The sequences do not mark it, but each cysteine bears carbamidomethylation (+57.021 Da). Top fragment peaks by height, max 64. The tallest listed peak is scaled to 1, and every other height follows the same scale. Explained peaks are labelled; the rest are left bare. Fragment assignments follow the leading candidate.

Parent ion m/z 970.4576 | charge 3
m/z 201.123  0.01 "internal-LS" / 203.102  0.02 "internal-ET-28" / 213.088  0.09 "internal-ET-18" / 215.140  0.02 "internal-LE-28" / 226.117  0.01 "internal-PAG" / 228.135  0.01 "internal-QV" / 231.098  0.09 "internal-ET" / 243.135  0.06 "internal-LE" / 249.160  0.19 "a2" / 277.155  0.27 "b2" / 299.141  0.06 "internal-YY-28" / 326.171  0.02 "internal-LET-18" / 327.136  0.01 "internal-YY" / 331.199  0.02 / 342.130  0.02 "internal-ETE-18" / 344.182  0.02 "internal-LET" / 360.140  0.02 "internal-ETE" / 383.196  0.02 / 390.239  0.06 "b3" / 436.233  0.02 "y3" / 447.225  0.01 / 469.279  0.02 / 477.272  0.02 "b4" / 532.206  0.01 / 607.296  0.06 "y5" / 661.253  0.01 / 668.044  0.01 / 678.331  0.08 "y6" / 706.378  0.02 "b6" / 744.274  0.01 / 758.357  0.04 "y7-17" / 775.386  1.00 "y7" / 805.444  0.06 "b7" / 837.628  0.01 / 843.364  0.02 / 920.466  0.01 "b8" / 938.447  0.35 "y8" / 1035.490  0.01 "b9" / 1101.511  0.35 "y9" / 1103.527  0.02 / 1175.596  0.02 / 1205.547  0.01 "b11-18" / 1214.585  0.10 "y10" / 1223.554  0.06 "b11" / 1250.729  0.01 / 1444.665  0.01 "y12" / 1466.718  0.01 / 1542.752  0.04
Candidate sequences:
1. IYLSTQVDDMGLETEIYYPAGNNFR: 99%
Mods: none
Chemical formula: C130H193N31O43S
Source protein: Extracellular serine-rich protein (SMACR_08770, A0A8S8ZLK9)
Protein positions: 256-280
Observed mass: 2908.351 Da
Residues whose order the peaks leave open: I1-Y2, T5-Q6, M10-G11, L12-E13, T14-E15, G21-N22, N23-R25

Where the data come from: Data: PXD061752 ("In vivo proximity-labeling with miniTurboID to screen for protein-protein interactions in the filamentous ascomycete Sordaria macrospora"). The sample is from Sordaria macrospora. Sample details: material: mycelium, biotin affinity-enriched proteins; medium: Biomalt maize medium. Cleavage enzyme: trypsin. For these measurements the instrument was Q Exactive HF. Charge deconvolution was applied to those fragments whose charge was readable.